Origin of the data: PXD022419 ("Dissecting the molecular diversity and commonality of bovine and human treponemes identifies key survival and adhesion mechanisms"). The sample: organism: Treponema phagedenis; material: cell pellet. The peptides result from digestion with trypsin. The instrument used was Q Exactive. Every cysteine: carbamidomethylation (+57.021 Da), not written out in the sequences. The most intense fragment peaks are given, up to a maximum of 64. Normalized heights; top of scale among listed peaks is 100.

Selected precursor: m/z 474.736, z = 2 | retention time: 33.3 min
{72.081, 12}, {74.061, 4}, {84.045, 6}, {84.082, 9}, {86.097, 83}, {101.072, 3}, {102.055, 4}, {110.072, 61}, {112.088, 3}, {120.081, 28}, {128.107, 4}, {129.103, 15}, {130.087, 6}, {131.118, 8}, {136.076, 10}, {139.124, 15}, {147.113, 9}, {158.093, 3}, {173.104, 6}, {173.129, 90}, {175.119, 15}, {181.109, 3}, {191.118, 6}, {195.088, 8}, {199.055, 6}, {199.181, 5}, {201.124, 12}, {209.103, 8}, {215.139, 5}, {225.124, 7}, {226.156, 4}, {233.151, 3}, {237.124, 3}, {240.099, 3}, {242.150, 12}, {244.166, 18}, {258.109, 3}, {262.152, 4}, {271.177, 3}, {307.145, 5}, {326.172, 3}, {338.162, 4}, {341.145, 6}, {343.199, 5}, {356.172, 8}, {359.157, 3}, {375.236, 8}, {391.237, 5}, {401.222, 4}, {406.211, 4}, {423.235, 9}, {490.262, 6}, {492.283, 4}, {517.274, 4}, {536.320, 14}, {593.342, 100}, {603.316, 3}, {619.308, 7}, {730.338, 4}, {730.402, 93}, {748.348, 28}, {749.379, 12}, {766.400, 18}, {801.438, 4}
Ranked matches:
1. SIEEDLSR (prob. 0.99)
Elemental formula: C38H65N11O17 | Calculated mass: 947.4560 Da | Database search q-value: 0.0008 | Observed mass: 947.457 Da
Peak annotations:
173.129 a2
86.097 immonium L/I
748.348 y6
175.119 y1
201.124 b2
375.236 y3
619.308 y5
84.045 immonium E-H2O
490.262 y4
102.055 immonium E
730.338 y6-H2O
262.152 y2
237.124 y4-NH3²⁺
158.093 y1-NH3
112.088 immonium R-NH3
Apparently also in the isolation window: FAHGIFTR, 2+, precursor 474.76. Ions: b3 356.172, y3 423.235, y4 536.320, y5 593.342, y6 730.402, y7 801.438